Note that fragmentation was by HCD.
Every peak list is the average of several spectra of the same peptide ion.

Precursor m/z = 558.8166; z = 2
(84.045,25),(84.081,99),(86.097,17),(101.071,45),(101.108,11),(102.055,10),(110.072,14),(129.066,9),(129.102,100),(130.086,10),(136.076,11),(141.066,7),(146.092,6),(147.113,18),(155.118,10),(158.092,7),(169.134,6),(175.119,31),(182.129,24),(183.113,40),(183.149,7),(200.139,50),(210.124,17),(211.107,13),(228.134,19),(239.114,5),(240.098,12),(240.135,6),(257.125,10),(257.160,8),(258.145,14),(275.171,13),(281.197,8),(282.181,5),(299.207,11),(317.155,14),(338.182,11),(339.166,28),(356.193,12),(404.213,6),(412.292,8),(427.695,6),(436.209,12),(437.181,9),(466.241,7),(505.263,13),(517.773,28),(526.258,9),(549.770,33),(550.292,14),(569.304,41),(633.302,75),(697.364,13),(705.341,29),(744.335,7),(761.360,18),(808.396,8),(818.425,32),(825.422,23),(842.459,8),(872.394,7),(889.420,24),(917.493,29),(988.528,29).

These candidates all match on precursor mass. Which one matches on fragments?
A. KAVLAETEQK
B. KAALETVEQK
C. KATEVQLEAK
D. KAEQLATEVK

The answer is A. Count of matched b and y ions: 12 for A, 8 for B, 4 for C and 4 for D.

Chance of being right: 99%
Assigned peaks: 147.113 is y1 | 275.171 is y2 | 404.213 is y3 | 505.263 is y4 | 705.341 is y6 | 818.425 is y7 | 917.493 is y8 | 988.528 is y9 | 200.139 is b2 | 299.207 is b3 | 412.292 is b4 | 842.459 is b8 | 129.102 is y1-H2O | 130.086 is y1-NH3 | 257.160 is y2-H2O | 258.145 is y2-NH3 | 182.129 is b2-H2O | 183.113 is b2-NH3 | 281.197 is b3-H2O | 282.181 is b3-NH3 | 101.108 is a1 | 84.045 is imm(E-H2O) | 84.081 is imm(K-NH3) | 86.097 is imm(L/I) | 101.071 is imm(Q) | 102.055 is imm(E)